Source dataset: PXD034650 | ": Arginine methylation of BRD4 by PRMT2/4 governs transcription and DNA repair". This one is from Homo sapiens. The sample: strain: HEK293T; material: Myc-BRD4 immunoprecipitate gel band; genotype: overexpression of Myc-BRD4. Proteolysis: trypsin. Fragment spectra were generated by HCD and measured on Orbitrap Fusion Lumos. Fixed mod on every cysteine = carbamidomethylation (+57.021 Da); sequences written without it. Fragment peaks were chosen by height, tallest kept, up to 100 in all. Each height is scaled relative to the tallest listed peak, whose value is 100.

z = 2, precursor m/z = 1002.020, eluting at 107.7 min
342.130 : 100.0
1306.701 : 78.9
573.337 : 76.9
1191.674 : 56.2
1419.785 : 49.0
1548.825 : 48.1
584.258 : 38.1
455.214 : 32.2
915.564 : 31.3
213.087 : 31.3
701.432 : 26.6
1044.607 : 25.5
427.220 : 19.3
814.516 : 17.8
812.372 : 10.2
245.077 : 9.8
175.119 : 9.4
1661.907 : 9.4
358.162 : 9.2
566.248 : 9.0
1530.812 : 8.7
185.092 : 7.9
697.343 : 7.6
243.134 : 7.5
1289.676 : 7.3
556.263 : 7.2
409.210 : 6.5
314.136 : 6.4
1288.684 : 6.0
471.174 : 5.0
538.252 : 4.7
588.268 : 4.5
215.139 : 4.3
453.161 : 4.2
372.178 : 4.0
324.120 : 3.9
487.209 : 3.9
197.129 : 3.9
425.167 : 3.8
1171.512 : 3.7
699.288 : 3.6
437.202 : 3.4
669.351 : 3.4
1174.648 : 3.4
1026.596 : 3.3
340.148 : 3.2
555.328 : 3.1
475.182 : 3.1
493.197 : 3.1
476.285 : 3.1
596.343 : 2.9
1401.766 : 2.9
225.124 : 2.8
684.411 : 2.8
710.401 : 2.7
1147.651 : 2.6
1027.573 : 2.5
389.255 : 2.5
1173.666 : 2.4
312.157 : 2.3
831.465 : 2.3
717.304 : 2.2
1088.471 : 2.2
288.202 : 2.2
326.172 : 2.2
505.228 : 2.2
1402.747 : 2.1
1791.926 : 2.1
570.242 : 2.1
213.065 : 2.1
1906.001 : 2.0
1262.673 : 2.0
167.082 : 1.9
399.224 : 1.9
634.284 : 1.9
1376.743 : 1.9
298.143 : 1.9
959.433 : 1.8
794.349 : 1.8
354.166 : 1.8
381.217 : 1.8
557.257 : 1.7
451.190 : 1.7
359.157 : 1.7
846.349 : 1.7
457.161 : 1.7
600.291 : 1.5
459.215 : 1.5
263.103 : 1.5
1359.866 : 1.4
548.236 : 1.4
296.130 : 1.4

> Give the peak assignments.
175.119 [y1+], 185.092 [a2+], 197.129 [TL-H2O internal], 213.087 [b2+], 215.139 [TL internal], 225.124 [EI-H2O internal], 243.134 [EI internal], 245.077 [DE internal], 263.103 [DF internal], 288.202 [y2+], 314.136 [a3+], 324.120 [b3-H2O+], 342.130 [b3+], 354.166 [EIE-H2O internal], 358.162 [DEI internal], 372.178 [EIE internal], 389.255 [y3+], 399.224 [PSTL internal], 427.220 [a4+], 437.202 [b4-H2O+], 455.214 [b4+], 476.285 [y4+], 493.197 [DFET internal], 505.228 [EIDF internal], 555.328 [y5-H2O+], 556.263 [a5+], 566.248 [b5-H2O+], 573.337 [y5+], 584.258 [b5+], 596.343 [y10++], 669.351 [a6+], 684.411 [y6-NH3+], 697.343 [b6+], 701.432 [y6+], 710.401 [y12++], 794.349 [b7-H2O+], 812.372 [b7+], 814.516 [y7+], 831.465 [y14++], 915.564 [y8+], 959.433 [b8+], 1026.596 [y9-H2O+], 1027.573 [y9-NH3+], 1044.607 [y9+], 1088.471 [b9+], 1171.512 [b10-H2O+], 1173.666 [y10-H2O+], 1174.648 [y10-NH3+], 1191.674 [y10+], 1288.684 [y11-H2O+], 1289.676 [y11-NH3+], 1306.701 [y11+], 1401.766 [y12-H2O+], 1402.747 [y12-NH3+], 1419.785 [y12+], 1530.812 [y13-H2O+], 1548.825 [y13+], 1661.907 [y14+], 1906.001 [y16+]

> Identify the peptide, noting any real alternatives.
PDEIEIDFETLKPSTLR
How sure: firm